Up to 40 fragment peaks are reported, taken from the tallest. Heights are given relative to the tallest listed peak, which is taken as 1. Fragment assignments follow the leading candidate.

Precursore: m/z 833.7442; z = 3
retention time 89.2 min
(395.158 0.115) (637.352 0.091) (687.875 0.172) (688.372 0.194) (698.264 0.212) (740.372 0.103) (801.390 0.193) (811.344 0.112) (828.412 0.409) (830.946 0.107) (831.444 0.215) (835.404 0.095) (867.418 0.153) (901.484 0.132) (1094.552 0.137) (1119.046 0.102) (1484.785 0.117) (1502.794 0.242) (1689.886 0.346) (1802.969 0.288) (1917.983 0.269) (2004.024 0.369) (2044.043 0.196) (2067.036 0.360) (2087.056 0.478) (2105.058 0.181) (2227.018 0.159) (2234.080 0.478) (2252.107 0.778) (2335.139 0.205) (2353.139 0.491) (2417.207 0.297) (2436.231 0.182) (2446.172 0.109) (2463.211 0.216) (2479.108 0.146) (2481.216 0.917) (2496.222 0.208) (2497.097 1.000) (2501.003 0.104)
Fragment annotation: 395.158 is y3 +M(ox)TQ, 698.264 is y6 +DST, 811.344 is y7 +I, 637.352 is b11++, 687.875 is b12++ +T, 1502.794 is b13 +Q, 901.484 is b15++ +WI, 2004.024 is b17 +DS, 2105.058 is b18 +T, 2252.107 is b19 +M(ox), 2353.139 is b20 +T, 1484.785 is b13-H2O, 2087.056 is b18-H2O, 2234.080 is b19-H2O, 2335.139 is b20-H2O, 688.372 is b12++ M+1
Candidate: KPGLYTIISHYTQWIDSTM(ox)TQ, fairly confident
Elemental formula: C113H171N27O35S
Calculated monoisotopic mass: 2498.2152 Da
Intensity explained: 41%
Bonds covered: 9 of 20
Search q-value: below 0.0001
Neutral mass: 2498.211 Da
Stretches of unproven order: K1-Y11, D16-S17

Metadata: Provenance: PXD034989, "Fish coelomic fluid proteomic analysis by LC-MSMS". Digestion of the proteins employed trypsin. Instrument | timsTOF Pro.